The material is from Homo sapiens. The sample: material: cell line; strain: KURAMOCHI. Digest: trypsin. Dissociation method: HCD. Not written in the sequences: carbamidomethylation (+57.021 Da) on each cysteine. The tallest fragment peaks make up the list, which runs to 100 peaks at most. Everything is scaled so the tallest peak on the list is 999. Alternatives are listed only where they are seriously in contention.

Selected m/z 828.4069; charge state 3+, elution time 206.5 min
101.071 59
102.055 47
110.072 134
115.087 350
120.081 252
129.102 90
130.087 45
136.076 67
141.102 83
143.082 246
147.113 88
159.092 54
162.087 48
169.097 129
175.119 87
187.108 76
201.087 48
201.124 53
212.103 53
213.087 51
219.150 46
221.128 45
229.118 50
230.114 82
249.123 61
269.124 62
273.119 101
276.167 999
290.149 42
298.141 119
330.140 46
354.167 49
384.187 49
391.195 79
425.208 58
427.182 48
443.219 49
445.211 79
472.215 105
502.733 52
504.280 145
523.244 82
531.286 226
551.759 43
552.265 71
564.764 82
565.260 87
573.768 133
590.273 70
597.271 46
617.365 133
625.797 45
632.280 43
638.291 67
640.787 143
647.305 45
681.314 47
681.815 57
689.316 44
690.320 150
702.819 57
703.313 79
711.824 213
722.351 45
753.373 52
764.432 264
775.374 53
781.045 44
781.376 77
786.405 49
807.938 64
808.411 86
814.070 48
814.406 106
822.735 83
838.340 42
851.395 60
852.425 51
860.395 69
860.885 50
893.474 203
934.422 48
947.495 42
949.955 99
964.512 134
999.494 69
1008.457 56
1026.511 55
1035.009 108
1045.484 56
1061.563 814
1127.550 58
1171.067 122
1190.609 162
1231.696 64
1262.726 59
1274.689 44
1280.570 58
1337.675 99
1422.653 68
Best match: [Carbamyl]-VSGQGLHEGHTFEPAEFIIDTR [99%]
Molecular formula: C109H163N31O36 | Share of listed intensity explained: 72% | From protein: Filamin-A (FLNA, P21333) | Organism: Homo sapiens | Neutral mass: 2482.199 Da | Residues whose order the peaks leave open: G3-Q4, H7-E8, G9-H10
Ion assignments: 101.071 is Q immonium, 102.055 is E immonium, 110.072 is H immonium, 115.087 is a1, 120.081 is F immonium, 141.102 is int(PA-CO), 143.082 is b1, 169.097 is int(PA), 175.119 is y1, 201.087 is int(AE), 201.124 is int(ID-CO), 212.103 is b2-H2O, 221.128 is int(TF-CO), 229.118 is int(ID), 230.114 is b2, 249.123 is int(TF), 269.124 is b3-H2O, 273.119 is int(SGQ), 276.167 is y2, 298.141 is int(EPA), 330.140 is int(SGQG), 391.195 is y3, 427.182 is int(EPAE), 445.211 is int(FEPA), 472.215 is b5, 504.280 is y4, 523.244 is b10++, 531.286 is y9++, 564.764 is b11-H2O++, 565.260 is b11-NH3++, 573.768 is b11++, 617.365 is y5, 647.305 is b12++, 702.819 is b13-H2O++, 703.313 is b13-NH3++, 711.824 is b13++, 764.432 is y6, 781.045 is y21+++, 781.376 is y21+++ 13C, 822.735 is parent-NH3+++, 851.395 is b8, 860.395 is b16++, 893.474 is y7, 949.955 is y16++, 964.512 is y8, 1035.009 is y18++, 1045.484 is b10, 1061.563 is y9, 1127.550 is y20++, 1171.067 is y21++, 1190.609 is y10, 1337.675 is y11, 1422.653 is b13